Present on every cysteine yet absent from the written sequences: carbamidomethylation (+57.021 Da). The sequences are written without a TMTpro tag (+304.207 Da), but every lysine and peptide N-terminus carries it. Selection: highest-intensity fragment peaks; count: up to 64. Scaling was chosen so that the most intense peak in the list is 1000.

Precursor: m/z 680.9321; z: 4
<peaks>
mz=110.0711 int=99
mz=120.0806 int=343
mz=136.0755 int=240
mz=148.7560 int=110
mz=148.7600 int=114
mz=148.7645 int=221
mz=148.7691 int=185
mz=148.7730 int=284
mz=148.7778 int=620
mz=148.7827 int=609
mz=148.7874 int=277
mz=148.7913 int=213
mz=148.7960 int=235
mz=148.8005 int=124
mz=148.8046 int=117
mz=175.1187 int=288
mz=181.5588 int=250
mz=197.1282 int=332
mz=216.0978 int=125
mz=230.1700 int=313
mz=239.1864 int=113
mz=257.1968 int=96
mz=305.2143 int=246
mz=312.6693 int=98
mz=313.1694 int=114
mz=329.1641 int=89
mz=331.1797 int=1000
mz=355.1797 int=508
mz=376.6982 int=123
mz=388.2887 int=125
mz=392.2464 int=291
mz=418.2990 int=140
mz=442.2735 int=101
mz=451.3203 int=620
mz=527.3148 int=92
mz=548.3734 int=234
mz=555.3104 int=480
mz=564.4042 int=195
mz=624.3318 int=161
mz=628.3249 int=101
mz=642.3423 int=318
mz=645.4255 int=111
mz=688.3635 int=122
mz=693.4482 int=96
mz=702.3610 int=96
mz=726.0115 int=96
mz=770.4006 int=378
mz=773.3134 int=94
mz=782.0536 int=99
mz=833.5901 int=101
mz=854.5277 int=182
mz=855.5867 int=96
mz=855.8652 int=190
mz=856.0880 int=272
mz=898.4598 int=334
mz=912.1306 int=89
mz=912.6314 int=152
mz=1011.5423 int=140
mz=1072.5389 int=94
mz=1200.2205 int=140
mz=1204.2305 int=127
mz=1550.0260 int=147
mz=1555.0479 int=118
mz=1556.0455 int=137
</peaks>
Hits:
* SYSQQLFLALKLLKR | almost certain, 99%
PTMs: only the fixed ones | Precursor mass error: +2.2 ppm | Cleavages seen: 9 of 14 | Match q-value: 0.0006 | From protein: Serine/threonine-protein kinase PRP4 homolog (PRP4K, Q13523) | Location: 794-808 | Order not shown by the fragments: L8-K11, L12-K14
Assigned peaks:
120.0806,imm(F)
136.0755,imm(Y)
175.1187,y1
305.2143,tag ion
392.2464,b1
527.3148,a2
555.3104,b2
624.3318,b3-H2O
642.3423,b3
770.4006,b4
782.0536,y8(2+)
833.5901,y4
855.5867,y9(2+)
898.4598,b5
912.1306,y10(2+)
912.6314,y10(2+) iso1
1011.5423,b6

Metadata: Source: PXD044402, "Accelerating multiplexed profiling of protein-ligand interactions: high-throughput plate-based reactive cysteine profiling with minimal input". Sample source (organism): Homo sapiens. HEK293T lysate (10–20 µg) treated with compounds (50 µM, 1 h), DBIA probe labelling, SP3 one-pot digestion (Lys-C/trypsin), TMT 18-plex labelling, streptavidin enrichment of probe-labelled cysteine peptides, fractionation, Orbitrap Eclipse LC-MS/MS. Sample conditions: strain: HEK293T; material: cell lysate; extract: DBIA-labelled cysteine peptides, streptavidin enrichment. Digestion enzyme: trypsin. Acquisition: HCD on Orbitrap Eclipse.